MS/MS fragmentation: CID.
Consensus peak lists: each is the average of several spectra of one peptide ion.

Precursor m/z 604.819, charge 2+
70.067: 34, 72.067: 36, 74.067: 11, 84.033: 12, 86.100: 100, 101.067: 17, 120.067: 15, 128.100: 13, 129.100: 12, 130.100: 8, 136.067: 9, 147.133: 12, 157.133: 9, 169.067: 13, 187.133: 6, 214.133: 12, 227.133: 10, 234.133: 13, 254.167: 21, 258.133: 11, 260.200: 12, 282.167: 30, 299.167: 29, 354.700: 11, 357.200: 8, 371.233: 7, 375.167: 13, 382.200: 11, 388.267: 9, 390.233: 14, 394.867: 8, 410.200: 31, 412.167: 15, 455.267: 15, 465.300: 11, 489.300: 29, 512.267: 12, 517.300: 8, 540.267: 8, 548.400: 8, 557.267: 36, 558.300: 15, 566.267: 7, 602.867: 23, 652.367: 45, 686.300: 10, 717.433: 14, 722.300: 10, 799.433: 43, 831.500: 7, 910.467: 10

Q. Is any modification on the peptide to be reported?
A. Yes, this peptide has cyclisation to pyroglutamate on Q1.

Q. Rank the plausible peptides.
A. Q[Gln->pyro-Glu]GIQFYTQLK [confident]

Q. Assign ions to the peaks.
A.
ion	m/z
y1-18	129.100
b2	169.067
y2	260.200
internal GIQ	299.167
y3-17	371.233
y3	388.267
b4	410.200
y4	489.300
y8-17^2	512.267
b5	557.267
y5	652.367
y6	799.433
y7-17	910.467

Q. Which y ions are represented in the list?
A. y2, y3, y4, y5 and y6.

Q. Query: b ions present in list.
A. b2, b4 and b5.

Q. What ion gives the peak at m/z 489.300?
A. The peak at m/z 489.300 comes from y4, that is, the last 4 residues (TQLK), charge 1+.

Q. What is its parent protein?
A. Methylmalonate-semialdehyde/malonate-semialdehyde dehydrogenase [acylating], mitochondrial (Aldh6a1, Q02253), residues 501 to 510.